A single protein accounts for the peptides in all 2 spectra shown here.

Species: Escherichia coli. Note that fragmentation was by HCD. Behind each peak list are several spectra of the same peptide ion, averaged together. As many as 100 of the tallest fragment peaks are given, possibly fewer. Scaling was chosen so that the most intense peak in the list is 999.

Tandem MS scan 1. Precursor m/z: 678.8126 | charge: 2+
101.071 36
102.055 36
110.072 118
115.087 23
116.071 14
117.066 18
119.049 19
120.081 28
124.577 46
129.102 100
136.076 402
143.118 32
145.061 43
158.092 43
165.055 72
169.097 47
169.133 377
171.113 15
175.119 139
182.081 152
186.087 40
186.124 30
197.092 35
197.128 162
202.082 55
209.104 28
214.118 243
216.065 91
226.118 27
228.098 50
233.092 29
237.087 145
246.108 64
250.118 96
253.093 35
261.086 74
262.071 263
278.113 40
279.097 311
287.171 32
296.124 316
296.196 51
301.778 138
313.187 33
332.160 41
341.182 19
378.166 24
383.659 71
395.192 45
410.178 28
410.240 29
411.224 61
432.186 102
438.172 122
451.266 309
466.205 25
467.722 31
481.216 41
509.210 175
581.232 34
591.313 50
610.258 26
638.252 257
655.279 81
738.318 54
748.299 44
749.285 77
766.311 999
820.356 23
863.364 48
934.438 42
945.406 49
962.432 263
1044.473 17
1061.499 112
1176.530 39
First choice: NADHAEQPVVNY
Posterior probability: 99%
Lower-ranked matches: none in contention
Labelled peaks:
y1	182.081
y2	296.124
y3	395.192
y5	591.313
b2	186.087
b4	438.172
b5	509.210
b6	638.252
b7	766.311
b7^2	383.659
b8	863.364
b8^2	432.186
b9	962.432
b10	1061.499
y2-H2O	278.113
y2-NH3	279.097
y3-NH3	378.166
b7-H2O	748.299
b7-NH3	749.285
b9-NH3	945.406
b10-NH3	1044.473
a2	158.092
a4	410.178
a5	481.216
a6	610.258
a7	738.318
a9	934.438
int. PV-CO	169.133
int. VN-CO	186.124
int. PV	197.128
int. HA	209.104
int. VN	214.118
int. QP	226.118
int. DH	253.093
int. PVV	296.196
int. VVN	313.187
int. PVVN	410.240
int. HAEQ	466.205
immonium Q	101.071
immonium E	102.055
immonium H	110.072
immonium Y	136.076

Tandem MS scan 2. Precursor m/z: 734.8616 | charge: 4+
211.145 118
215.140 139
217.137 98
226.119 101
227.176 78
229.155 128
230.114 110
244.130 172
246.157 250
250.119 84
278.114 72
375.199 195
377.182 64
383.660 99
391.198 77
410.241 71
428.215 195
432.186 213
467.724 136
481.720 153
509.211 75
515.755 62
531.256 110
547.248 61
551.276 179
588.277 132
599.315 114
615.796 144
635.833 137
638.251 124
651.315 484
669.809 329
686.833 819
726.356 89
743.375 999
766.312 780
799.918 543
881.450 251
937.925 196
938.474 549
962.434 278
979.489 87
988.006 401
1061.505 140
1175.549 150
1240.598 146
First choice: NADHAEQPVVNYLLAAEAAQQRGDEAR
Posterior probability: 99%
Lower-ranked matches: none in contention
Labelled peaks:
y2	246.157
y3	375.199
y5	547.248
y9^2	515.755
y10^2	551.276
y11^2	615.796
y12^2	651.315
y13^2	686.833
y14^2	743.375
y15^2	799.918
y16^2	881.450
y17^2	938.474
y18^2	988.006
b5	509.211
b6	638.251
b7	766.312
b7^2	383.660
b8^2	432.186
b9	962.434
b9^2	481.720
b10	1061.505
b10^2	531.256
b11	1175.549
b11^2	588.277
b12^2	669.809
b13^2	726.356
y18-NH3^2	979.489
int. QP	226.119
int. LL	227.176
int. NY-CO	250.119
int. NY	278.114
int. VNY	377.182
int. NYL	391.198
int. PVVN	410.241

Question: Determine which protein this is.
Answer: Protein HemY (hemY, P0ACB7).

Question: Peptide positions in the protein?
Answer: NADHAEQPVVNY (110-121), NADHAEQPVVNYLLAAEAAQQRGDEAR (110-136).

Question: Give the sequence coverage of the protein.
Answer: That is 27 of 398 residues, so 7%.